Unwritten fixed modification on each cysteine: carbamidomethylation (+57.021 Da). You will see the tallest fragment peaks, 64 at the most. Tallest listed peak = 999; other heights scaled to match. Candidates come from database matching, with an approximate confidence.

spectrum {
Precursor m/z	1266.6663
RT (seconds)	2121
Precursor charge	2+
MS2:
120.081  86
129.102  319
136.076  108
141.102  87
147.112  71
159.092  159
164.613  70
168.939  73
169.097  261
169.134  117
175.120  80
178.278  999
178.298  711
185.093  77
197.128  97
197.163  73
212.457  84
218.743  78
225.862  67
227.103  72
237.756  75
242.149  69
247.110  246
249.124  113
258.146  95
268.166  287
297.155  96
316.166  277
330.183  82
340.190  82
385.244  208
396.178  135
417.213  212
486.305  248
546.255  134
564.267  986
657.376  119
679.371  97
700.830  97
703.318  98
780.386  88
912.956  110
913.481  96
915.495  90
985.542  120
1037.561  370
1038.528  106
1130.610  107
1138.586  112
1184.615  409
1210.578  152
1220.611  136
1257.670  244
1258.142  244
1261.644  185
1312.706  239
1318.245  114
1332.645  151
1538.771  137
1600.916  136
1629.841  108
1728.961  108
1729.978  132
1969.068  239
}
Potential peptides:
- ATLVLSSLHDFKPELFGLPAFTE - 0.90
Modifications: none; Chemical formula: C120H182N26O34; Error: -5.2 ppm; Matched intensity: 37%; Bonds covered: 6 of 22; Protein: Pseudouridine-5'-phosphatase (Pudp, Q9D5U5); Location: 212-234; Species: Mus musculus; Neutral mass: 2531.318 Da; Residues whose order the peaks leave open: A1-V4, L5-D10, P13-L18, P19-A20, F21-E23
Peak annotations: 120.08 = Imm-F, 268.17 = b3-H2O, 316.17 = internal-PAF, 385.24 = b4, 396.18 = y3, 417.21 = internal-PAFT, 546.26 = y5-H2O, 564.27 = y5, 1037.56 = b10, 1184.62 = b11, 1220.61 = y11, 1257.67 = parent-H2O^2+, 1258.14 = parent-NH3^2+, 1312.71 = b12, 1969.07 = b18

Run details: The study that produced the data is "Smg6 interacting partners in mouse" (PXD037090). The sample material stems from Mus musculus. Sample conditions: material: chromatoid body from testis; genotype: control (Smg6 floxed, Ngn3-Cre negative); extract: DDX4 immunoprecipitation (chromatoid body isolation). Digestion protease: trypsin. Instrument and fragmentation method: LTQ Orbitrap Elite, HCD.